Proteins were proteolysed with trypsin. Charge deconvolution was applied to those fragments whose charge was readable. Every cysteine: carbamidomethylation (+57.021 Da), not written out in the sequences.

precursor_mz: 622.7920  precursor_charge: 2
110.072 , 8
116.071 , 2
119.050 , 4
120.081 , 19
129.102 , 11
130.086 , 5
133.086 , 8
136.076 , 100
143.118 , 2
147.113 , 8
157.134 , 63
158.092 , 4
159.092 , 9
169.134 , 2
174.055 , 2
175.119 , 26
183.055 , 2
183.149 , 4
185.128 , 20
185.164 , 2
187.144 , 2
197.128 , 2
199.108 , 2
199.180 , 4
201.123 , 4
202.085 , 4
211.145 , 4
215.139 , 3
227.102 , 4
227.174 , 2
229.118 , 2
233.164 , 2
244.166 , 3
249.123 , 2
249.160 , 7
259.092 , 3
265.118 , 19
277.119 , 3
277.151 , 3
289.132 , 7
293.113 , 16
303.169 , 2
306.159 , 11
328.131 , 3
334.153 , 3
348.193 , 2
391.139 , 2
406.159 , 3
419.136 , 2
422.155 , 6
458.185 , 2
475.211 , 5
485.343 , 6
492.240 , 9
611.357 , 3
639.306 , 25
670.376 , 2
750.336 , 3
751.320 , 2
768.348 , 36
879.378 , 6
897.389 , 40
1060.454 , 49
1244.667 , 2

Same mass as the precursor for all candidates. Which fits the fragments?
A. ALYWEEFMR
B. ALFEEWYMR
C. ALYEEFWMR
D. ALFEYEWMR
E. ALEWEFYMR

The peptide is ALYEEFWMR (C).

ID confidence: 99%
Peaks accounted for: 120.081: F immonium; 136.076: Y immonium; 157.134: a2; 158.092: y1-NH3; 159.092: W immonium; 175.119: y1; 185.128: b2; 249.123: int EF-CO; 259.092: int EE; 265.118: int YE-CO; 277.119: int EF; 289.132: y2-NH3; 293.113: int YE; 306.159: y2; 334.153: int FW; 348.193: b3; 406.159: int EEF; 422.155: int YEE; 475.211: y3-NH3; 492.240: y3; 639.306: y4; 750.336: y5-H2O; 751.320: y5-NH3; 768.348: y5; 879.378: y6-H2O; 897.389: y6; 1060.454: y7